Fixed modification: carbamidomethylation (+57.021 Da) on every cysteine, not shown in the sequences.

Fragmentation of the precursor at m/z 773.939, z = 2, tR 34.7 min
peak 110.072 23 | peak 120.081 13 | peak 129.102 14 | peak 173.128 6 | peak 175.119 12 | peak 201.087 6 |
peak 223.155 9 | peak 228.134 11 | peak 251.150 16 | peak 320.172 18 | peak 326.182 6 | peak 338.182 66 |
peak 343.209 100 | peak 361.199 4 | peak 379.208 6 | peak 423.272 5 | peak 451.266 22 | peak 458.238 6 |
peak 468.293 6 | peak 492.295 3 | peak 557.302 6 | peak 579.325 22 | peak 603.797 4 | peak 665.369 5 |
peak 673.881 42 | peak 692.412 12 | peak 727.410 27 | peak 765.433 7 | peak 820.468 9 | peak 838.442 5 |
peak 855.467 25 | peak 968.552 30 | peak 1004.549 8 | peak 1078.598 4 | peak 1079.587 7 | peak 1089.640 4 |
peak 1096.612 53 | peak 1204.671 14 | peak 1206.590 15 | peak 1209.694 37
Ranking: {"SIHLQLQGLVDPAR": "confident, 99%"}
Formula: C68H115N21O20; Theoretical neutral mass: 1545.8627 Da; Source protein: Valine--tRNA ligase (VARS1, P26640); Residues: 1186-1199; Stretches of unproven order: S1-I2, G8-L9, P12-A13
Fragment annotation:
- imm. H, 110.072
- a2, 173.128
- y1, 175.119
- internal IH-CO, 223.155
- internal IH, 251.150
- b3-H2O, 320.172
- y3-NH3, 326.182
- b3, 338.182
- y3, 343.209
- internal HLQ, 379.208
- a4, 423.272
- b4, 451.266
- y4, 458.238
- internal IHLQ, 492.295
- y5, 557.302
- b5, 579.325
- y12-NH3(2+), 665.369
- y12(2+), 673.881
- b6, 692.412
- y7, 727.410
- b7, 820.468
- y8-NH3, 838.442
- y8, 855.467
- y9, 968.552
- y10-H2O, 1078.598
- y10-NH3, 1079.587
- b10, 1089.640
- y10, 1096.612
- b11, 1204.671
- y11, 1209.694

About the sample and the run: Sample source (organism): Homo sapiens. Sample details: run type: fraction series; strain: Hep3B; material: cells; health: hepatocellular carcinoma; method: Q Exactive, data-dependent LC-MS/MS; fraction: fraction 13. Method used for fragmentation: HCD.